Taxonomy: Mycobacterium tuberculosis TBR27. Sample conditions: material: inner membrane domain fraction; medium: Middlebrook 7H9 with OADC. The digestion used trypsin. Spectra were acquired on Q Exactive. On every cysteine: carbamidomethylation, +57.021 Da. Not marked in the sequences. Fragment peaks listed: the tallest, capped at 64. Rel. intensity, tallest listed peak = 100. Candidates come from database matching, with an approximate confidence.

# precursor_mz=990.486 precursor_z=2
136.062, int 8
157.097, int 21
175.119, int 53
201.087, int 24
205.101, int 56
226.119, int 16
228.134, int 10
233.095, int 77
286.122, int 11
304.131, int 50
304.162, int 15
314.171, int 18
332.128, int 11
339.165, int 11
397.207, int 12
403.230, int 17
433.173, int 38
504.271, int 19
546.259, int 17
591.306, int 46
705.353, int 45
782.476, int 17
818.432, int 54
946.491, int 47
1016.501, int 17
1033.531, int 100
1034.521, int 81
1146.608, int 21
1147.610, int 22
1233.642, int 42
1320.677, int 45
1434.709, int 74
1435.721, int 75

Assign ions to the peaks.
175.119 [y1 +R], 304.162 [y2 +E], 403.230 [y3 +V], 504.271 [y4 +T], 591.306 [y5 +S], 705.353 [y6 +N], 818.432 [y7 +L], 946.491 [y8 +Q], 1033.531 [y9 +S], 1146.608 [y10 +L], 1233.642 [y11 +S], 1320.677 [y12 +S], 1434.709 [y13 +N], 233.095 [b2 +TM], 304.131 [b3 +A], 433.173 [b4 +E], 546.259 [b5 +L], 286.122 [b3-18], 205.101 [a2], 201.087 [internal AE], 228.134 [internal LN], 314.171 [internal AEL], 332.128 [internal MAE], 1034.521 [y9 13C], 1147.610 [y10 13C], 1435.721 [y13 13C]

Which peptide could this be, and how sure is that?
TMAELNSSLSQLNSTVER, 99%

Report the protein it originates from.
ATPase (Rv1444c, O06815), residues 45 to 62.

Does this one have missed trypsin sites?
None.

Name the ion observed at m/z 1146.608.
Identity of m/z 1146.608: y10 - the last 10 residues (LSQLNSTVER), charge 1+.

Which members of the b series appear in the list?
b2, b3, b4 and b5.